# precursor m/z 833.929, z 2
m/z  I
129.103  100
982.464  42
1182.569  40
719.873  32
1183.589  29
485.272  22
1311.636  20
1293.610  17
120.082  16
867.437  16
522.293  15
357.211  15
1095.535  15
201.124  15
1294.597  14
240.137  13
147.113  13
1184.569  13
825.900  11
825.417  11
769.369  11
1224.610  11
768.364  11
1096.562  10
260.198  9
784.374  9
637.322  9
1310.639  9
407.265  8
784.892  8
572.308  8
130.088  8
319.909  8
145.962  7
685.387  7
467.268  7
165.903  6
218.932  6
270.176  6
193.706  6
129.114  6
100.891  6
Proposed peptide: VEKQSIDVMDDFLK
Assignment confidence: very strong, 99%
Modified residues: none | Molecular formula: C73H119N17O25S | Backbone bonds with an ion: 13 of 13 | Protein match: Uncharacterized protein (SAMN02745219_03056, A0A1M6L4V5) | Location: 81-94 | Measured neutral mass: 1665.843 Da | Termini: one end was not made by the enzyme | Order not shown by the fragments: none
Interpreted peaks:
129.103  y1-H2O
982.464  y8
1182.569  y10
719.873  y12 2+
485.272  b4
1293.610  y11-NH3
120.082  F immonium
867.437  y7
522.293  y4
357.211  b3
1095.535  y9
201.124  a2
147.113  y1
825.417  precursor-NH3 2+
768.364  y6
260.198  y2
784.374  y13 2+
637.322  y5
1310.639  y11
407.265  y3
572.308  b5
130.088  y1-NH3
685.387  b6
467.268  b4-H2O

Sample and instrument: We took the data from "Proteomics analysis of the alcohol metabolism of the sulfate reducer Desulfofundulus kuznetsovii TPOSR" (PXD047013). The material is from Desulfofundulus sp. TPOSR. Digestion of the proteins employed trypsin. Acquisition details: instrument Orbitrap Exploris 480, fragmentation HCD.